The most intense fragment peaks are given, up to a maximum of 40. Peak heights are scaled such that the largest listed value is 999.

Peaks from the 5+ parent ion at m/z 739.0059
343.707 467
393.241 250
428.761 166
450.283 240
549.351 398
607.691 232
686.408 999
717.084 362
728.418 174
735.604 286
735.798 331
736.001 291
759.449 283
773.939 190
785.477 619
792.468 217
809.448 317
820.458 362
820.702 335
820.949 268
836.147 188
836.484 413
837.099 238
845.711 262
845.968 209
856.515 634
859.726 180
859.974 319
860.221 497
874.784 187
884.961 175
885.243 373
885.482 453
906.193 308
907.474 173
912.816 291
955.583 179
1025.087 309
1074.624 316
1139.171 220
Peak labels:
450.283 y3+
549.351 y4+
686.408 y5+
343.707 y5++
785.477 y6+
393.241 y6++
856.515 y7+
428.761 y7++
955.583 y8+
607.691 y17+++
1025.087 y19++
1074.624 y20++
759.449 y21+++
792.468 y22+++
836.147 y23+++
906.193 y25+++
837.099 b25+++
912.816 b27+++
735.604 prec-NH3^5
735.798 prec-NH3^5 iso1
736.001 prec-NH3^5 iso2
836.484 y23+++ iso1
Possible sequences:
#1 GPTGTGESKC(+57.02)PLMVKVLDAVRGSPAINVAVHVFRK (confidence 90%)
Elemental formula: C162H272N48O46S2 | Precursor error: +1.9 ppm | Organism: Homo sapiens | Residues the ladder does not order: G1-C10, P11-L12, L17-D18, A19-A25, I26-N27, F33-K35

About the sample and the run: Biological source: Homo sapiens. Recorded for this sample: material: urine; method: MStern blot, Q Exactive, 75 min gradient, DDA. The fragments were produced by HCD.